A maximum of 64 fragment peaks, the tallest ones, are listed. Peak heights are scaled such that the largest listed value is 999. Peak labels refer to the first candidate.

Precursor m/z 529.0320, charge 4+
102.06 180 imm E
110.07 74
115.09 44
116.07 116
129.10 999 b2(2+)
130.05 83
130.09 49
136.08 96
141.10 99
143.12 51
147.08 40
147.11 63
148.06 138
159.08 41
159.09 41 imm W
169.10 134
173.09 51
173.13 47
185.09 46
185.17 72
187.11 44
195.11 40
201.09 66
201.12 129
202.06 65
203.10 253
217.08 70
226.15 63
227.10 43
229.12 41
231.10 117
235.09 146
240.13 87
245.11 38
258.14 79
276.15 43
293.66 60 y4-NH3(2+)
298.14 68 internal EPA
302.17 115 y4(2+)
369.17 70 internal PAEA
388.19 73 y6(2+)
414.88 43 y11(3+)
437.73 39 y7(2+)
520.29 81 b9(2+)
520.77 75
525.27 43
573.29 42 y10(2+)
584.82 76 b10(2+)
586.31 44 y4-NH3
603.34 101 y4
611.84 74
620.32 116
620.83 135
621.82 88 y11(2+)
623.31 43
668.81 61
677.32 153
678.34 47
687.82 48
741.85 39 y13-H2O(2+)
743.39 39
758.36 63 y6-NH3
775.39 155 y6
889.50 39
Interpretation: KKEVKEEPAEAVGDWRKN
Est. probability: 0.90
PTMs: none; Chemical formula: C92H149N27O30; Monoisotopic mass: 2112.0964 Da; Mass error: +1.2 ppm; Bond coverage: 8 of 17; Measured neutral mass: 2112.099 Da

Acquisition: The material is from Siniperca chuatsi. The study profiles the peptidome of Chouguiyu, a traditional fermented mandarin fish, after 0, 4 and 8 days of fermentation, with three samples per time point. It aims to identify ACE inhibitory peptides, their precursor proteins, and the microbes whose proteases may form them. Recorded for this sample: material: fermented fish (Chouguiyu); treatment: spontaneous fermentation; time: 8 days fermentation; extract: peptide extract (0.01 M HCl, ethanol deproteinised). No protease step here; the peptides were measured undigested. MS instrument: Q Exactive HF | fragmentation: HCD.